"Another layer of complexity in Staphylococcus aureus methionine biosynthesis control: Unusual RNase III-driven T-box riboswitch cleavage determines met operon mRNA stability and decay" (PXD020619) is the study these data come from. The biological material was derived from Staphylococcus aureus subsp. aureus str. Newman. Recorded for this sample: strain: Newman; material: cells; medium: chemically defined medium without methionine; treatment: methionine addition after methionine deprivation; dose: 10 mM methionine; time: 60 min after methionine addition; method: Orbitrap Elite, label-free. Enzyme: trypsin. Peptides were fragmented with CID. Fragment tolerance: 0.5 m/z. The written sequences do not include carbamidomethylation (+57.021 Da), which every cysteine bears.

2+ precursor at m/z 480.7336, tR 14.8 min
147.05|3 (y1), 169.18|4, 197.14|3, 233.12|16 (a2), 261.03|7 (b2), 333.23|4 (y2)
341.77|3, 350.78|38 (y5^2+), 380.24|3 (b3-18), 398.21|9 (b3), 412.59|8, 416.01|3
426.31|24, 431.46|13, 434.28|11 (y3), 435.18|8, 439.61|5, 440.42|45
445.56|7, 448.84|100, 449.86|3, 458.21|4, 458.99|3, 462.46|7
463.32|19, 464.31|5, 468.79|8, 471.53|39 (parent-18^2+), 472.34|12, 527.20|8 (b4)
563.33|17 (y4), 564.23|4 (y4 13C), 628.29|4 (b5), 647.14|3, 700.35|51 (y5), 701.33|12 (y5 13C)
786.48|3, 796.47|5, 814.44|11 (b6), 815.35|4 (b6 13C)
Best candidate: M(+15.99)LHETWK - confident
PTMs: oxidation on M1; Molecular formula: C43H65N11O12S; Error: -0.9 ppm; Explained intensity: 45%